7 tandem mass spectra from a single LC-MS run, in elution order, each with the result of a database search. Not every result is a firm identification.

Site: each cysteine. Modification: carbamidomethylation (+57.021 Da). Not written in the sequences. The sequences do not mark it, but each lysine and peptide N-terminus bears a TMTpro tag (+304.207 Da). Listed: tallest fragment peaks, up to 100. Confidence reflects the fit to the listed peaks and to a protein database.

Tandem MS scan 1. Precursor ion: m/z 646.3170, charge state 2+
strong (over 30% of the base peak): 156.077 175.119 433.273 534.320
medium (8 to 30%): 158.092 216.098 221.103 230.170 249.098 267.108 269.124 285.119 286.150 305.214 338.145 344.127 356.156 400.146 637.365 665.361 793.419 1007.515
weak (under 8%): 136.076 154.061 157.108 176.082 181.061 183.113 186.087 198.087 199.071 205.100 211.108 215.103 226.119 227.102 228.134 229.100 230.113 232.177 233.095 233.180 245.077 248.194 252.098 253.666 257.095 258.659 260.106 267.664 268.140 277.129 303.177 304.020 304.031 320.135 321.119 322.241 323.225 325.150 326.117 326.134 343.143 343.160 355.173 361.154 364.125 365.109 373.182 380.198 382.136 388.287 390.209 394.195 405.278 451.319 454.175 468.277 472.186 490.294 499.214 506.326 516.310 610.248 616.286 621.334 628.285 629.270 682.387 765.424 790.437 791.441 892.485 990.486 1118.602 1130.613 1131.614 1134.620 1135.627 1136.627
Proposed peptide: QTMQVDEH
Chance of being right: 99%
Close rivals: n/a
Elemental formula: C47[13C]7H87N13[15N]2O19S
Calculated mass: 1290.6199 Da
Measured neutral mass: 1290.619 Da
Peak assignments: 156.077 (y1 +H); 285.119 (y2 +E); 400.146 (y3 +D); 499.214 (y4 +V); 433.273 (b1 +Q); 534.320 (b2 +T); 665.361 (b3 +M); 793.419 (b4 +Q); 892.485 (b5 +V); 1007.515 (b6 +D); 267.108 (y2-H2O); 382.136 (y3-H2O); 610.248 (y5-NH3); 516.310 (b2-H2O); 990.486 (b6-NH3); 405.278 (a1); 506.326 (a2); 637.365 (a3); 765.424 (a4); 205.100 (internal TM-CO); 215.103 (internal VD); 228.134 (internal QV); 233.095 (internal TM); 245.077 (internal DE); 260.106 (internal MQ); 343.143 (internal TMQ-H2O); 343.160 (internal QVD); 361.154 (internal TMQ); 305.214 (tag ion)

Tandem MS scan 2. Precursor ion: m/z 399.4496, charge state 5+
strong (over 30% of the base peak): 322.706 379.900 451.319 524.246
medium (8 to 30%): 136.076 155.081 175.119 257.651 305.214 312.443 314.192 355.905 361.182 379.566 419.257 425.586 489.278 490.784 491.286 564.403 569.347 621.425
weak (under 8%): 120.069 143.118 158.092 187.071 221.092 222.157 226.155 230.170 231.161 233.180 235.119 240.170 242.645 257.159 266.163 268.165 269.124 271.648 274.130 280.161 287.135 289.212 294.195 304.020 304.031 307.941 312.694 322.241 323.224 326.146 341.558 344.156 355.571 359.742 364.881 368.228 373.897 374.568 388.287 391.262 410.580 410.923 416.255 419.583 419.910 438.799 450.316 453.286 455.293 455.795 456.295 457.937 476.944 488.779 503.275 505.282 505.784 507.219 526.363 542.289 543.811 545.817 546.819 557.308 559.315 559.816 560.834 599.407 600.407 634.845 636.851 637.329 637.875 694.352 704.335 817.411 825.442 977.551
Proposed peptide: RKEDHPGIK via the M+1 peak
Chance of being right: 98%
Close rivals: n/a
Elemental formula: C70[13C]21H153N19[15N]6O23
Calculated mass: 1991.2098 Da
Measured neutral mass: 1992.212 Da (M+1 peak)
Peak assignments: 451.319 (y1 +K); 564.403 (y2 +I); 621.425 (y3 +G); 359.742 (y4 2+ +P); 231.161 (b1 2+ +R); 341.558 (b3 3+ +KE); 569.347 (b4 2+ +D); 379.900 (b4 3+); 637.875 (b5 2+ +H); 425.586 (b5 3+); 457.937 (b6 3+ +P); 476.944 (b7 3+ +G); 438.799 (b2-NH3 2+); 560.834 (b4-NH3 2+); 268.165 (internal PGI); 305.214 (tag ion)

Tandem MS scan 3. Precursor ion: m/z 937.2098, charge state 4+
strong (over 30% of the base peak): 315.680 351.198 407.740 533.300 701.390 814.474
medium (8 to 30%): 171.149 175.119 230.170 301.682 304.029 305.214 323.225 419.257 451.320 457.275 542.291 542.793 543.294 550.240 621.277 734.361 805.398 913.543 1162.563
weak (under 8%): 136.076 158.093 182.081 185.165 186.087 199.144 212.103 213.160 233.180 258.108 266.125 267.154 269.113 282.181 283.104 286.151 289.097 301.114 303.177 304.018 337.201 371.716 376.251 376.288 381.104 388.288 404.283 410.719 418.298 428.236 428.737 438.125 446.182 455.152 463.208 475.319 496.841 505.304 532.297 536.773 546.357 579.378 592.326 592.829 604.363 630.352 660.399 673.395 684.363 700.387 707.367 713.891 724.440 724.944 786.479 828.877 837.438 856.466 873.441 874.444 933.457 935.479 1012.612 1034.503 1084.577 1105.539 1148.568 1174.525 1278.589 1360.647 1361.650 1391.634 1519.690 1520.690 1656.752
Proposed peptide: NNPAIVVVGNN[+0.9840]GQINYDHQNDGATQALASCQR via the M+2 peak
Chance of being right: 45%
Close rivals: NNPAIVVVGNNGQIN[+0.9840]YDHQNDGATQALASCQR via the M+2 peak (25%); NNPAIVVVGNNGQ[+0.9840]INYDHQNDGATQALASCQR via the M+2 peak (10%); NNPAIVVVGN[+0.9840]NGQINYDHQNDGATQALASCQR via the M+2 peak (10%)
Measured neutral mass: 3744.810 Da (M+2 peak)
Peak assignments for the first candidate: 175.119 (y1 +R); 303.177 (y2 +Q); 463.208 (y3 +C); 550.240 (y4 +S); 621.277 (y5 +A); 734.361 (y6 +L); 805.398 (y7 +A); 933.457 (y8 +Q); 1034.503 (y9 +T); 1105.539 (y10 +A); 1162.563 (y11 +G); 1391.634 (y13 +ND); 1519.690 (y14 +Q); 1656.752 (y15 +H); 828.877 (y15 2+); 419.257 (b1 +N); 533.300 (b2 +N); 630.352 (b3 +P); 701.390 (b4 +A); 814.474 (b5 +I); 913.543 (b6 +V); 1012.612 (b7 +V); 158.093 (y1-NH3); 286.151 (y2-NH3); 446.182 (y3-NH3); 684.363 (b4-NH3); 505.304 (a2); 673.395 (a4); 786.479 (a5); 171.149 (internal VV-CO); 185.165 (internal IV-CO); 186.087 (internal GQ); 199.144 (internal VV); 212.103 (internal NP); 213.160 (internal IV); 266.125 (internal HQ); 282.181 (internal PAI); 289.097 (internal CQ); 301.114 (internal N[+0.9840]GQ); 136.076 (imm. Y); 305.214 (tag ion); 1520.690 (y14 M+1)

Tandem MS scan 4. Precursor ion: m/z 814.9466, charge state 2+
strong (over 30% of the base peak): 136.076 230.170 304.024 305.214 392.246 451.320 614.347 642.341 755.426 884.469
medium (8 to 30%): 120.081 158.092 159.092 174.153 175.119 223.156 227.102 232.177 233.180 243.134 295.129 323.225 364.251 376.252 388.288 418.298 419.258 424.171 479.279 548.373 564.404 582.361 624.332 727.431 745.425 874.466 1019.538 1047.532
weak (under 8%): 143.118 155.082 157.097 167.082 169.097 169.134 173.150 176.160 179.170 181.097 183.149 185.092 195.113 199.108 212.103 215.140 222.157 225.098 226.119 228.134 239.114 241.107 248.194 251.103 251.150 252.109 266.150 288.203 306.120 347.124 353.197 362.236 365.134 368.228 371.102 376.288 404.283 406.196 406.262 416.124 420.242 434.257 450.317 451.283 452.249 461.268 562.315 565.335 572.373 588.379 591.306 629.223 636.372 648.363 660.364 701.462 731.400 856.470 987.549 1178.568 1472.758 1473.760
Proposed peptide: SSYLEYMK
Chance of being right: 99%
Close rivals: n/a
Elemental formula: C62[13C]14H119N11[15N]4O21S
Calculated mass: 1627.8777 Da
Measured neutral mass: 1627.879 Da
Peak assignments: 451.320 (y1 +K); 582.361 (y2 +M); 745.425 (y3 +Y); 874.466 (y4 +E); 987.549 (y5 +L); 392.246 (b1 +S); 479.279 (b2 +S); 642.341 (b3 +Y); 755.426 (b4 +L); 884.469 (b5 +E); 1047.532 (b6 +Y); 1178.568 (b7 +M); 565.335 (y2-NH3); 461.268 (b2-H2O); 624.332 (b3-H2O); 364.251 (a1); 451.283 (a2); 614.347 (a3); 727.431 (a4); 856.470 (a5); 1019.538 (a6); 215.140 (internal LE-CO); 243.134 (internal LE); 251.103 (internal SY); 406.196 (internal YLE); 136.076 (imm. Y); 305.214 (tag ion)

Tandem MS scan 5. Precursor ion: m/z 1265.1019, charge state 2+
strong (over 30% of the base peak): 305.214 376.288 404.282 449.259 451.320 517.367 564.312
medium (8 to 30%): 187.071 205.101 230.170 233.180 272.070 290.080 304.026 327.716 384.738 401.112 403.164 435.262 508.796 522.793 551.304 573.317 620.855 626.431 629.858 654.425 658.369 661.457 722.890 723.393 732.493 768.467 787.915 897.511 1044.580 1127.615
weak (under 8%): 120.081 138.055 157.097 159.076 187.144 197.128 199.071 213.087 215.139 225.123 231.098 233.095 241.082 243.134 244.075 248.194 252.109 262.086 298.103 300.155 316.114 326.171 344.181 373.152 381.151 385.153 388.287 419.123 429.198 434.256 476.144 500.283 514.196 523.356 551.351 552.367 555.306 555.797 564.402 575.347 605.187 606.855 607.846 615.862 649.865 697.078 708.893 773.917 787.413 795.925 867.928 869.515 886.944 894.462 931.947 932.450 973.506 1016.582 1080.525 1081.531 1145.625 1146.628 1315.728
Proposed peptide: VIHNEFTLGEECELETM[+15.9949]TG
Chance of being right: 90%
Close rivals: n/a
Elemental formula: C101[13C]7H170N24[15N]2O39S2
Calculated mass: 2528.1735 Da
Measured neutral mass: 2528.189 Da
Peak assignments: 404.282 (b1 +V); 517.367 (b2 +I); 654.425 (b3 +H); 768.467 (b4 +N); 897.511 (b5 +E); 1044.580 (b6 +F); 1145.625 (b7 +T); 1315.728 (b9 +LG); 658.369 (b9 2+); 722.890 (b10 2+ +E); 787.413 (b11 2+ +E); 931.947 (b13 2+ +CE); 159.076 (y2-H2O); 1127.615 (b7-H2O); 376.288 (a1); 626.431 (a3); 869.515 (a5); 1016.582 (a6); 298.103 (internal GEE-H2O); 300.155 (internal LGE); 316.114 (internal GEE); 326.171 (internal LET-H2O); 344.181 (internal LET); 381.151 (internal HNE); 385.153 (internal CEL-H2O); 401.112 (internal EEC-H2O); 403.164 (internal CEL); 419.123 (internal EEC); 429.198 (internal LGEE); 476.144 (internal GEEC); 120.081 (imm. F); 305.214 (tag ion); 723.393 (b10 2+ M+1); 932.450 (b13 2+ M+1); 1146.628 (b7 M+1)

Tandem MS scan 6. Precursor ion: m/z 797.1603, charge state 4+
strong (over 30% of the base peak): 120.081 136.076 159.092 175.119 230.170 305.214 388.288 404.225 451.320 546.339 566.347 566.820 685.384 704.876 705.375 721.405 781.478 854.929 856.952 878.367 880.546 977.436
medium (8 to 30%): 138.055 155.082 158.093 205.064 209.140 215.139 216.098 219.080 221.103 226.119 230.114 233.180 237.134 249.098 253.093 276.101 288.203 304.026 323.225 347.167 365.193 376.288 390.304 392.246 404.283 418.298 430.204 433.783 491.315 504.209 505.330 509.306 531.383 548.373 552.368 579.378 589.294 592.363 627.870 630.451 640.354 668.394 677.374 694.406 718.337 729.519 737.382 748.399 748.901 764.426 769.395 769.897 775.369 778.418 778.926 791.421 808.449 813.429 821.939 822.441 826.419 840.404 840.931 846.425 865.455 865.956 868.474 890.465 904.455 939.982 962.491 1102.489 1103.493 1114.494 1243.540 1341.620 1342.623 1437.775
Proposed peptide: KEPGAYDWSSIVQHVCELEGDR via the M+2 peak
Chance of being right: 98%
Close rivals: n/a
Elemental formula: C127[13C]14H217N33[15N]4O44S
Calculated mass: 3182.5952 Da
Measured neutral mass: 3184.612 Da (M+2 peak)
Peak assignments: 175.119 (y1 +R); 347.167 (y3 +GD); 589.294 (y5 +LE); 718.337 (y6 +E); 878.367 (y7 +C); 977.436 (y8 +V); 1114.494 (y9 +H); 1341.620 (y11 +VQ); 433.783 (b2 2+ +KE); 546.339 (b5 2+ +PGA); 627.870 (b6 2+ +Y); 685.384 (b7 2+ +D); 778.418 (b8 2+ +W); 821.939 (b9 2+ +S); 865.455 (b10 2+ +S); 158.093 (y1-NH3); 1102.489 (y19-NH3 2+); 813.429 (b9-NH3 2+); 226.119 (internal PGA); 365.193 (internal VQH); 504.209 (internal PGAYD); 136.076 (imm. Y); 159.092 (imm. W); 305.214 (tag ion); 778.926 (b8 2+ M+1); 822.441 (b9 2+ M+1); 865.956 (b10 2+ M+1); 1342.623 (y11 M+1)

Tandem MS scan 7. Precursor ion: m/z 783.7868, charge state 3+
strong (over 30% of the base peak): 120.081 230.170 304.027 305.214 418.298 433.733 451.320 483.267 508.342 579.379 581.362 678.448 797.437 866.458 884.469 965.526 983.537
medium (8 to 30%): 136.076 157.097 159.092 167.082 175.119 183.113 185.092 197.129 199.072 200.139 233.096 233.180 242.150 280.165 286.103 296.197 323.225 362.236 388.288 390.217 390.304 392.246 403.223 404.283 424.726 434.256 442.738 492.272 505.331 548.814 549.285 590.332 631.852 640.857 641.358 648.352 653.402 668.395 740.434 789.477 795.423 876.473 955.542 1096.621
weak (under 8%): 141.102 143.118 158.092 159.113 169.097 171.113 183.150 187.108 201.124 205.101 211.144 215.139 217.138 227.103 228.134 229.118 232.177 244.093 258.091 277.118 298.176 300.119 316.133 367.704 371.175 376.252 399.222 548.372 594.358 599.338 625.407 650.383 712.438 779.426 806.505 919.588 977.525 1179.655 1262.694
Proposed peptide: LYSESVLTTMLQVAGK via the M+1 peak
Chance of being right: 99%
Close rivals: n/a
Elemental formula: C93[13C]14H180N20[15N]4O31S
Calculated mass: 2347.3318 Da
Measured neutral mass: 2348.339 Da (M+1 peak)
Peak assignments: 451.320 (y1 +K); 508.342 (y2 +G); 579.379 (y3 +A); 678.448 (y4 +V); 806.505 (y5 +Q); 919.588 (y6 +L); 418.298 (b1 +L); 581.362 (b2 +Y); 668.395 (b3 +S); 797.437 (b4 +E); 884.469 (b5 +S); 983.537 (b6 +V); 1096.621 (b7 +L); 789.477 (y5-NH3); 650.383 (b3-H2O); 779.426 (b4-H2O); 866.458 (b5-H2O); 965.526 (b6-H2O); 1179.655 (b8-H2O); 390.304 (a1); 955.542 (a6); 143.118 (internal VA-CO); 159.113 (internal SV-CO); 169.097 (internal SV-H2O); 171.113 (internal VA); 187.108 (internal SV); 197.129 (internal LT-H2O); 200.139 (internal QV-CO); 205.101 (internal TM-CO); 215.139 (internal LT); 228.134 (internal QV); 233.096 (internal TM); 242.150 (internal LQ); 136.076 (imm. Y); 305.214 (tag ion)

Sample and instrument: The sample was prepared from Rattus norvegicus. Male Wistar rats were fed the direct thyroid toxicant propylthiouracil or the indirect toxicant phenytoin at two doses for 2 or 4 weeks, or 4 weeks plus 2 weeks recovery, with vehicle-diet controls, to study thyroid toxicity by multi-omics. Liver and thyroid proteomes were measured in TMTpro 16-plex mixes, each combining treatment groups, controls and a pooled reference. The runs here are the two fractions of one liver TMT mix. Tissue lysed in RIPA buffer with inhibitors; SP3 digestion with trypsin; TMTpro 16-plex labelling; two fractions; nano-LC (UltiMate 3000, NanoMate ESI) on Q Exactive HF, top-15 data-dependent acquisition. The digest was prepared with trypsin. Fragmentation was carried out by HCD, with Q Exactive HF as the instrument.